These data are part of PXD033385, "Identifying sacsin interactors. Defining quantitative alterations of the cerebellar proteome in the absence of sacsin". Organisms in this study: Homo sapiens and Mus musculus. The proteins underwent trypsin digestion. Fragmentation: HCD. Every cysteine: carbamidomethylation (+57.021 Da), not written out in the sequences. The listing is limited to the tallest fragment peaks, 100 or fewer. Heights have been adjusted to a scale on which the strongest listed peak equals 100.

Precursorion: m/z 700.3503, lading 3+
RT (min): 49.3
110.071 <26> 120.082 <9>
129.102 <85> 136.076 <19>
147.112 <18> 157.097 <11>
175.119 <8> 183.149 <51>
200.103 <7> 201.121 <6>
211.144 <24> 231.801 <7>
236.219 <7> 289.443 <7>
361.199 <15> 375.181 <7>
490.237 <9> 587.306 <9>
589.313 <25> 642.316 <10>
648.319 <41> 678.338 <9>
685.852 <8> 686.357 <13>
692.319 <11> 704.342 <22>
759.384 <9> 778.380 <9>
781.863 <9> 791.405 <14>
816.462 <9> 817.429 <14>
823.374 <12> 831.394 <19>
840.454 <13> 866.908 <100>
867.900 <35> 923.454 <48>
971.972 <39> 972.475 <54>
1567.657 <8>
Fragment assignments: y_1+ +R at 175.119; y_2+ +W at 361.199; y_3+ +E at 490.237; y_4+ +V at 589.313; y_5+ +D at 704.342; y_6+ +L at 817.429; y_13++ at 831.394; y_14++ +A at 866.908; y_15++ +L at 923.454; y_16++ +P at 971.972; y_16+++ at 648.319; b_2+ +GV at 157.097; a_2+ at 129.102; internal PL-CO at 183.149; internal AQ at 200.103; internal PL at 211.144; y_16++ isotope at 972.475
Assignment: GVPLAQRPDSCTLDVEWR (prob. 99%)
PTMs: only the fixed ones
Molecular formula: C90H143N27O29S
Monoisotopic mass: 2098.0266 Da
Mass error: +1.2 ppm
Backbone bonds with an ion: 10 of 17
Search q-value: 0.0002
Protein match: Plexin-B1 (Plxnb1, Q8CJH3)
Protein positions: 1775-1792
Protein's organism: Mus musculus
Neutral mass: 2098.029 Da
Order taken from the database: G1-V2, Q6-T12